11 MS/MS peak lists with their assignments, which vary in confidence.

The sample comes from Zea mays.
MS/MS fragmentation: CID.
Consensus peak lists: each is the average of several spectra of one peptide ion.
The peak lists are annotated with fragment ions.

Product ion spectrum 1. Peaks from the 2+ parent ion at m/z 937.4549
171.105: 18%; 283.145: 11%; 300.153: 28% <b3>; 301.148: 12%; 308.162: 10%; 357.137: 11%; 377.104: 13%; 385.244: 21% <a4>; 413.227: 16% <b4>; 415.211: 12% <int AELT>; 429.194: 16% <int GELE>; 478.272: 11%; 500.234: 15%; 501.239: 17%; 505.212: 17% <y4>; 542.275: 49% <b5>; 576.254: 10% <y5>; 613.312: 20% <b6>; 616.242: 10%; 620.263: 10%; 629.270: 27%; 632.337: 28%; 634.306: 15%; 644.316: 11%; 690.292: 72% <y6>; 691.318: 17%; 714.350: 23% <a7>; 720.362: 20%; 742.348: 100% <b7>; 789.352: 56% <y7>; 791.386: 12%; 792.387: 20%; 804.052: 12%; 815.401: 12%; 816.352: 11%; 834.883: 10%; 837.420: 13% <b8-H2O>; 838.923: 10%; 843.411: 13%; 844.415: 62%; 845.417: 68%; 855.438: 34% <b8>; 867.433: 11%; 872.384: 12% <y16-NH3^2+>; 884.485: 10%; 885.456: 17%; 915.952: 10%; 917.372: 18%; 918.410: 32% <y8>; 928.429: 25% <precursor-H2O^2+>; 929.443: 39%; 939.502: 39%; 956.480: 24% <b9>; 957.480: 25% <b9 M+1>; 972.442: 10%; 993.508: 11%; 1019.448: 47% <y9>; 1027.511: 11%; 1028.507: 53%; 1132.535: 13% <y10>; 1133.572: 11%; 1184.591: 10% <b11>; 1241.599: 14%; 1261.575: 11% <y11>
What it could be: {"LGELEAELTEVNAN[Deamidated]NEK": "leaning", "LGELEAELTEVNANN[Deamidated]EK": "doubtful"}

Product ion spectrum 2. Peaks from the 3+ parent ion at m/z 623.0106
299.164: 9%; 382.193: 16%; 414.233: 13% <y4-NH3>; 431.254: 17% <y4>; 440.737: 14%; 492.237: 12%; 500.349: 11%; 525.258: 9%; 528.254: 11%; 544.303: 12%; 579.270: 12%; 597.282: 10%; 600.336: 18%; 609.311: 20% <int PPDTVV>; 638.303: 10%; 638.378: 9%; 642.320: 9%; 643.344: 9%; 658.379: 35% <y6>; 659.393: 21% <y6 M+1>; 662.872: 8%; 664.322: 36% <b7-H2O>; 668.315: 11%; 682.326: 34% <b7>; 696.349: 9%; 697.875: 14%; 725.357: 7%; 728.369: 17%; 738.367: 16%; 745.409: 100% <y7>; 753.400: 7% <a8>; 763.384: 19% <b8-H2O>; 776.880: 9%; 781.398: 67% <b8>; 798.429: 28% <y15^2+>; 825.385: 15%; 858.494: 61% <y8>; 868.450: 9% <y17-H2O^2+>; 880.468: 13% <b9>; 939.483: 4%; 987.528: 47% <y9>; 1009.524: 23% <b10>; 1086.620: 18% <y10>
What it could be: {"IASPPDTVVEISNLNLGK": "fairly confident"}

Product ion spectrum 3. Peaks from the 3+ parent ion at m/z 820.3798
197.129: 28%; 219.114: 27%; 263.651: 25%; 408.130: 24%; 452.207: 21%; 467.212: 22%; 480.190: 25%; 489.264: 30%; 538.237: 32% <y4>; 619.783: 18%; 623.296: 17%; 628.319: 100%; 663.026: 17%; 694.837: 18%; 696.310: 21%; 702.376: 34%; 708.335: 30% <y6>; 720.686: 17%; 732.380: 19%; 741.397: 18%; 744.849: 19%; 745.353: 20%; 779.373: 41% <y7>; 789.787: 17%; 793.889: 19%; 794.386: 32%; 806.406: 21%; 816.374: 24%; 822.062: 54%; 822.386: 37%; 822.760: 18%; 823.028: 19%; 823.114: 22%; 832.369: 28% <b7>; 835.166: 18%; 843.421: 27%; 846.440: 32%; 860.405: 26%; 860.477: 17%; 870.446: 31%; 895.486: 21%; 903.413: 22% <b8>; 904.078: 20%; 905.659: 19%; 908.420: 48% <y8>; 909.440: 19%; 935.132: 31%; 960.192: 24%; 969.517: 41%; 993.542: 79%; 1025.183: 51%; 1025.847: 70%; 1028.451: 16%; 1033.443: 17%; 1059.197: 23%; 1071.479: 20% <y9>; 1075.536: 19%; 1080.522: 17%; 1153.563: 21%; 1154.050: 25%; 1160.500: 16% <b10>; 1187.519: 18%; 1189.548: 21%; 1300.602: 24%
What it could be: {"IQQSPDYAEQLDYEAGLEDFK": "fairly confident"}

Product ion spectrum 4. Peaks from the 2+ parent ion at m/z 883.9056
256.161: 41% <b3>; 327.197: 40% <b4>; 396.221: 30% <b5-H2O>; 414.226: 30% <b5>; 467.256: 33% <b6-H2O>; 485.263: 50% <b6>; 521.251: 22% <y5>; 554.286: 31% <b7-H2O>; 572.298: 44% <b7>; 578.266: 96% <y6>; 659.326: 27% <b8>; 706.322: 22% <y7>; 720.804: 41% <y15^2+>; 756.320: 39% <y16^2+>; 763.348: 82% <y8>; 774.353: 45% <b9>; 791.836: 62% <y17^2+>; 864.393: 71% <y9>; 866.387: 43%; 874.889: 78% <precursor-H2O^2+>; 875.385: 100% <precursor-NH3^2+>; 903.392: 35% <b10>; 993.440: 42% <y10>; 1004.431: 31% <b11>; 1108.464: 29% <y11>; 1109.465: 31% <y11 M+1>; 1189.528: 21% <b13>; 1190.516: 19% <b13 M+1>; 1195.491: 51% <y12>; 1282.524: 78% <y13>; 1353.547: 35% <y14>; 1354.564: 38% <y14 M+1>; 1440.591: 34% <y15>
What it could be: {"IAAASASSDETGQGDASTK": "confident"}

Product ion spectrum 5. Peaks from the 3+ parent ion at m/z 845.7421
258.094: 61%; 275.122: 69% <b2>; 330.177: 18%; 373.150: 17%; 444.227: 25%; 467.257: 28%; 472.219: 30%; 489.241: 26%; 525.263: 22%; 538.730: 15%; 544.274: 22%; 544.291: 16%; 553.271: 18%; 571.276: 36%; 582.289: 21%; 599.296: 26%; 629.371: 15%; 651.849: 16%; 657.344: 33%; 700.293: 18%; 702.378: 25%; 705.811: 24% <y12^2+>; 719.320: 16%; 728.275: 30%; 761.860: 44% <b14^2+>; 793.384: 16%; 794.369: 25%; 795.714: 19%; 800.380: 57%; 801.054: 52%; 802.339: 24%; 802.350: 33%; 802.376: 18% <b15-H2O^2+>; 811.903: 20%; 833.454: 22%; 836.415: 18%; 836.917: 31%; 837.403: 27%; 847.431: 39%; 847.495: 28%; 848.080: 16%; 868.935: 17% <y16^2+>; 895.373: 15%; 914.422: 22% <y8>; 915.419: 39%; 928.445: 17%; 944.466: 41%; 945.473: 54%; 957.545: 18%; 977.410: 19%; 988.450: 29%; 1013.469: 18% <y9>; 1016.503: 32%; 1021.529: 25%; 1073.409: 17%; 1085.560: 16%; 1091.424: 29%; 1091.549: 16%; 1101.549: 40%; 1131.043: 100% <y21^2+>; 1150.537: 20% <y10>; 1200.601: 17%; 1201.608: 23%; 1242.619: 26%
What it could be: {"HHPGQIEAAAIMEHVLEGSSYMK": "fairly confident"}

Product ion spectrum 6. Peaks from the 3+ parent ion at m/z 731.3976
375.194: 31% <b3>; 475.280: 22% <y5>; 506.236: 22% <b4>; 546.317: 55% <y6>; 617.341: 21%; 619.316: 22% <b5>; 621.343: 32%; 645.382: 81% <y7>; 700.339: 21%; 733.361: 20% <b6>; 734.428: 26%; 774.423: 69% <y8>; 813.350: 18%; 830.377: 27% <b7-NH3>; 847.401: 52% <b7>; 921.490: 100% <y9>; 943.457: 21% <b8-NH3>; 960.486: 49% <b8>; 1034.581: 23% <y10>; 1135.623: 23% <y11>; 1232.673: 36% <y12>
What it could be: {"LFNMINNLPTIFEVATGVAK": "confident"}

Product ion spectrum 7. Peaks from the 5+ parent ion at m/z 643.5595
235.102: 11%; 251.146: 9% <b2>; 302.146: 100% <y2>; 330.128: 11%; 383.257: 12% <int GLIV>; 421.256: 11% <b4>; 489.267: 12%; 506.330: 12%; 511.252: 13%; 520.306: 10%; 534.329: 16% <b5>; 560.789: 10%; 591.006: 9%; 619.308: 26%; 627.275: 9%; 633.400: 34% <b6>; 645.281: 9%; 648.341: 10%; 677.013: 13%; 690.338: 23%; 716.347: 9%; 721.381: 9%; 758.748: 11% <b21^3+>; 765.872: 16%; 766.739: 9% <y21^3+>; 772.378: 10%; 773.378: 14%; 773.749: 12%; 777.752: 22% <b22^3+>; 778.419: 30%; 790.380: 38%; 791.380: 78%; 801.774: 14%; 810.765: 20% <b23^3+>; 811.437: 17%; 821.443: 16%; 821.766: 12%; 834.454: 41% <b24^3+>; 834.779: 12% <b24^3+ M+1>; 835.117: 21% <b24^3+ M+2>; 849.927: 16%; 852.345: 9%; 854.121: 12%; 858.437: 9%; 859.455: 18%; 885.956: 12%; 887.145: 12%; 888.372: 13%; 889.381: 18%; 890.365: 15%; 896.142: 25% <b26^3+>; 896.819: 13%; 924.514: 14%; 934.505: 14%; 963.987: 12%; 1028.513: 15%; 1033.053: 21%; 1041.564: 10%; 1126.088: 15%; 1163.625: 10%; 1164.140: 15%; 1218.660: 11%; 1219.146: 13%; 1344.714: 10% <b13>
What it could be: {"IHGLIVPADGPHHVQILHEPIGVAGQIIPW": "fairly confident"}

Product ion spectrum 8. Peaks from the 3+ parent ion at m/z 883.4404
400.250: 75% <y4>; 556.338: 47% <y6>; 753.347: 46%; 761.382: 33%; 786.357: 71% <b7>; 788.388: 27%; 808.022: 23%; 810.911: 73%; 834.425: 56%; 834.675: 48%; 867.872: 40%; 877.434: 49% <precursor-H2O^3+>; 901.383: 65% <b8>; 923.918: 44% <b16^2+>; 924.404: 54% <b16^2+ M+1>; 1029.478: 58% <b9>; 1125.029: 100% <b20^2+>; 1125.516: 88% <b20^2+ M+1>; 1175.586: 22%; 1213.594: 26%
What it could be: {"HSSMPVFDKPVYDDDIFVGVPGVK": "fairly confident"}

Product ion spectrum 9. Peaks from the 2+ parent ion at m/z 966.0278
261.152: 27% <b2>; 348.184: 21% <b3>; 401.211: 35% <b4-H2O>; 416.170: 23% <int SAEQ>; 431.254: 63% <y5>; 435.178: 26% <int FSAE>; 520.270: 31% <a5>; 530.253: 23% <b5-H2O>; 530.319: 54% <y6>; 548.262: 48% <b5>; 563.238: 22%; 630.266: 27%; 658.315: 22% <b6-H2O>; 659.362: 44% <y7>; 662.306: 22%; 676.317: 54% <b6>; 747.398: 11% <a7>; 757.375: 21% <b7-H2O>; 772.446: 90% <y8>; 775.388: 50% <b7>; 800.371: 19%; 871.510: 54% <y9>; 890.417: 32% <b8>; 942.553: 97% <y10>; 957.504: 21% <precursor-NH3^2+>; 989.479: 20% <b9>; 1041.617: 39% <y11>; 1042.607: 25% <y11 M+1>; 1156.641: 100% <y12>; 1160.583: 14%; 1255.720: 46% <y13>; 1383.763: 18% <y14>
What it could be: {"IFSAEQVDVAVLEVGLGGK": "confident"}

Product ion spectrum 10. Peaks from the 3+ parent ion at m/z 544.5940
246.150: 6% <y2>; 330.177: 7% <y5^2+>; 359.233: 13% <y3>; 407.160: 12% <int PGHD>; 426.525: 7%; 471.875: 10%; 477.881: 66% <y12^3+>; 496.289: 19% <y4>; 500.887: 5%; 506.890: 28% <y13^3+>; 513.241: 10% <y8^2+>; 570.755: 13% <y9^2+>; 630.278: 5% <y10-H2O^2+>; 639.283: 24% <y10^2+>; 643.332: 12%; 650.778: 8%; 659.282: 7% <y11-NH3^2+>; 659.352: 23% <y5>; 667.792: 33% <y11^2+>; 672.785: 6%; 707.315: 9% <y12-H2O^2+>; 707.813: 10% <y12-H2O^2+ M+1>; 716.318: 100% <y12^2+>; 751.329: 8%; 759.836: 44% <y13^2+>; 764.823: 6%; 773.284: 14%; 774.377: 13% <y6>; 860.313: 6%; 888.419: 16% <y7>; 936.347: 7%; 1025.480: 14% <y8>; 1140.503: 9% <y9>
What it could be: {"ISPGHDHNDYHIAR": "confident"}

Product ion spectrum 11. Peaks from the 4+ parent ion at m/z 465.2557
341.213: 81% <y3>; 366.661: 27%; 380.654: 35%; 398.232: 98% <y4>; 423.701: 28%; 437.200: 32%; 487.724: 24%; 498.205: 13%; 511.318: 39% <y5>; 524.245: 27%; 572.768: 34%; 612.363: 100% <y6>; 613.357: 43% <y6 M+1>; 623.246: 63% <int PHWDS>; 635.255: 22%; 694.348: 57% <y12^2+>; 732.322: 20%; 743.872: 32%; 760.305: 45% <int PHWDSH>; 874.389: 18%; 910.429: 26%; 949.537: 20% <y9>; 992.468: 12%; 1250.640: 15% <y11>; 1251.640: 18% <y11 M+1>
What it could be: {"IFLPHWDSHITIGPPK": "fairly confident"}